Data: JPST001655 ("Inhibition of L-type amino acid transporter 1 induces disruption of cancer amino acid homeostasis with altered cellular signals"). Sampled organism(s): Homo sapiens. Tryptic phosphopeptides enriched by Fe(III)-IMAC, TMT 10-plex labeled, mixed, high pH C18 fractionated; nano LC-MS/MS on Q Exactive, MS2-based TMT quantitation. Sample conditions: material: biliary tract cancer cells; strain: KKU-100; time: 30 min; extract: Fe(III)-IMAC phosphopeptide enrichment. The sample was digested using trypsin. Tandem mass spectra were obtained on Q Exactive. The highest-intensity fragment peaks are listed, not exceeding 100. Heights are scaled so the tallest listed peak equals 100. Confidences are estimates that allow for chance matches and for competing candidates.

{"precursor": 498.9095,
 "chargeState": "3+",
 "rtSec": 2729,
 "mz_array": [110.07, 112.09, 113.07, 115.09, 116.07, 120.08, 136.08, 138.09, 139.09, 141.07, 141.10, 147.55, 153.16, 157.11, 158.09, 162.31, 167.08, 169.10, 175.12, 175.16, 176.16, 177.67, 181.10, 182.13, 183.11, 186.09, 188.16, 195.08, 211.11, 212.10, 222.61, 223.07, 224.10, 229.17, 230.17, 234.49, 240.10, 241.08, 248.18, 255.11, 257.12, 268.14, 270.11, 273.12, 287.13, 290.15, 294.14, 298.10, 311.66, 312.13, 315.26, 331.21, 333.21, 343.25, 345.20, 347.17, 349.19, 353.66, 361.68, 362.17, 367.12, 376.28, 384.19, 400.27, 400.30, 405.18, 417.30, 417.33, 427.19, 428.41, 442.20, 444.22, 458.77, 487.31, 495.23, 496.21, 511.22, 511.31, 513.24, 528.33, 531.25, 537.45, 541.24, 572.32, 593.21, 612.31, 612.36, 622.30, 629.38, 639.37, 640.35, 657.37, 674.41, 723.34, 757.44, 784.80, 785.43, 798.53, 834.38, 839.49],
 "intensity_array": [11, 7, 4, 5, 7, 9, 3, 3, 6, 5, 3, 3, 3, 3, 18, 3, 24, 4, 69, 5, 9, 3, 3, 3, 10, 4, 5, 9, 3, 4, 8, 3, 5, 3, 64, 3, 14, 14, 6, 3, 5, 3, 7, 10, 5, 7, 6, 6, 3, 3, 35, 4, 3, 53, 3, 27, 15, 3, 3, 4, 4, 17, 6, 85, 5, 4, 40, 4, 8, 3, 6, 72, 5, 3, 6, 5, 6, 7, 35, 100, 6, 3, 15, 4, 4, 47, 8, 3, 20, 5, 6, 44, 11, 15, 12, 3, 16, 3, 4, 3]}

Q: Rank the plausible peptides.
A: [+229.1629]-IGQEQVS[+79.9663]PGDR (very high, 99%)

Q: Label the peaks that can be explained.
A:
imm. R-NH3 112.09
y1-H2O 157.11
y1-NH3 158.09
y1 175.12
internal-GQ 186.09
y4(2+) 222.61
cleaved tag 230.17
y5-H3PO4(2+) 257.12
internal-PGD 270.11
y2-NH3 273.12
y2 290.15
a1 315.26
b1 343.25
y3 347.17
b2 400.27
y4-NH3 427.19
y4 444.22
b3-NH3 511.31
y5-H3PO4 513.24
b3 528.33
y5-H2O 593.21
y6-H3PO4 612.31
a4 629.38
b4-H2O 639.37
b4-NH3 640.35
b4 657.37
a5 757.44
b5 785.43